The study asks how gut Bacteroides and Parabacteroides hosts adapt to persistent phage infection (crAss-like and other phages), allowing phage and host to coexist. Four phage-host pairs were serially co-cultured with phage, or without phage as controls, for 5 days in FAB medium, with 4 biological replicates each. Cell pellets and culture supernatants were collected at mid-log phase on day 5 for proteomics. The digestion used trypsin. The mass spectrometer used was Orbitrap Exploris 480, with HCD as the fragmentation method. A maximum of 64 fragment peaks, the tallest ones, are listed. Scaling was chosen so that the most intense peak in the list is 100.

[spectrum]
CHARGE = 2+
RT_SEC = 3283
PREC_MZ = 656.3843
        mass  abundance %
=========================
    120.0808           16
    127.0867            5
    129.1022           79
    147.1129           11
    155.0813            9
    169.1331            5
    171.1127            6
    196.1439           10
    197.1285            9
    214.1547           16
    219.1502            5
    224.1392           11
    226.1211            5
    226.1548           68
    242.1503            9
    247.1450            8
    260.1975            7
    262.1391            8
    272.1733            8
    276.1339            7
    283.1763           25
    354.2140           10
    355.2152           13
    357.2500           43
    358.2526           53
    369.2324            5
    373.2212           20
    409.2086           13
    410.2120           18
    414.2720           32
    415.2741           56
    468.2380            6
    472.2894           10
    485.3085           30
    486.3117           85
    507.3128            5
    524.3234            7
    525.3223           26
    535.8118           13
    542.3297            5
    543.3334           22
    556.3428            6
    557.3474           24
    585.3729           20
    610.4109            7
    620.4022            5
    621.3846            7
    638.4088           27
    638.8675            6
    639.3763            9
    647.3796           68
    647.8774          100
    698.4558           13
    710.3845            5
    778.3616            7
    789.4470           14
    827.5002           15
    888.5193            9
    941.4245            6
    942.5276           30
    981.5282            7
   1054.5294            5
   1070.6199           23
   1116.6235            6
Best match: QLKDEILVTPR
Posterior probability: 0.99
Molecular formula: C58H102N16O18; Calculated mass: 1310.7558 Da; Mass error: -1.3 ppm; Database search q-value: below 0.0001; Precursor neutral mass: 1310.754 Da
Labelled peaks: 214.1547 -> a2 | 224.1392 -> b2-H2O | 242.1503 -> b2 | 272.1733 -> y2 | 373.2212 -> y3 | 472.2894 -> y4 | 535.8118 -> y9(2+) | 585.3729 -> y5 | 647.3796 -> precursor-H2O(2+) | 647.8774 -> precursor-NH3(2+) | 698.4558 -> y6 | 827.5002 -> y7 | 942.5276 -> y8 | 1070.6199 -> y9
Likely interfering peptide: LKDTPTPVEVVTANDIKK, charge 3, m/z 656.71; its peaks: 147.1129 -> y1 | 789.4470 -> y7 | 888.5193 -> y8 | 981.5282 -> b9 | 1116.6235 -> y10